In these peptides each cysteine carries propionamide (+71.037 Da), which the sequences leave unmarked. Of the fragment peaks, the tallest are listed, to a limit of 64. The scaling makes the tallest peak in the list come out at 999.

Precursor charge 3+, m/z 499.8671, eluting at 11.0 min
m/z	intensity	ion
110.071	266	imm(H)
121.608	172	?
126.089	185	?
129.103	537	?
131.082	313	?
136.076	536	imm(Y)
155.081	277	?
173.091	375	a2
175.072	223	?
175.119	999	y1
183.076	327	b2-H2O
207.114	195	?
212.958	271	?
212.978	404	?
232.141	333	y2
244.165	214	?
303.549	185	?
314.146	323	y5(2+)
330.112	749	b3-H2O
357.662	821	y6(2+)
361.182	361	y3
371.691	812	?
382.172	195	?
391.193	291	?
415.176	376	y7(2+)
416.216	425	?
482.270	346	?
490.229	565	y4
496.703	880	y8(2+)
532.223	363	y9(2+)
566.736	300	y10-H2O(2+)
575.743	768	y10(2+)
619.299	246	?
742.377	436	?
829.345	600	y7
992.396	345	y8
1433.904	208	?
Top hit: EAM(ox)SAYDSHEEGR (0.99)
Modifications: oxidation on M3; Molecular formula: C59H88N18O26S; Calculated monoisotopic mass: 1496.5838 Da; Share of listed intensity explained: 61%; Backbone bonds with an ion: 10 of 12; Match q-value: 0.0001; Species: Bos taurus; Order taken from the database: E1-M3

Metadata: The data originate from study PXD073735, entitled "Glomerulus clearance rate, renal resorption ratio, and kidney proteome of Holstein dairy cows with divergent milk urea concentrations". The analysed material came from Bos taurus. Sample details: strain: German Holstein; material: kidney cortex and medulla; medium: total mixed ration, 15% crude protein. Protease for the digest: trypsin. MS/MS acquired on Q Exactive HF.